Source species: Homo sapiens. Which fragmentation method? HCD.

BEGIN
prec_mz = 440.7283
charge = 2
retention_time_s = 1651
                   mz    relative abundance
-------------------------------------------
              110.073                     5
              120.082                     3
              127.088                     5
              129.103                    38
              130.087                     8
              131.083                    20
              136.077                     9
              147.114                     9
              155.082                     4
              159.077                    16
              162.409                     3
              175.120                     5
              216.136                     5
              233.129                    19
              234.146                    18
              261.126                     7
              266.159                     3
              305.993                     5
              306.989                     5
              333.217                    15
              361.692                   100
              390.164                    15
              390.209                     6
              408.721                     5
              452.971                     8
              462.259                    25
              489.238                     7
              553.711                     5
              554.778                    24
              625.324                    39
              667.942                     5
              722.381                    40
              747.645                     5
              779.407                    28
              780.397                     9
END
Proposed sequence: TGPYEVSK (near certain)
Modified residues: none
Monoisotopic mass: 879.4338 Da
Explained intensity: 80%
Order not fixed by the main ion series: none
Peak identities: internal GP-CO 127.088; y1-H2O 129.103; y1-NH3 130.087; a2 131.083; imm(Y) 136.077; y1 147.114; internal GP 155.082; b2 159.077; y2-H2O 216.136; internal PY-CO 233.129; y2 234.146; internal PY 261.126; y3 333.217; y6++ 361.692; y7++ 390.209; y4 462.259; internal PYEV 489.238; y5 625.324; y6 722.381; y7 779.407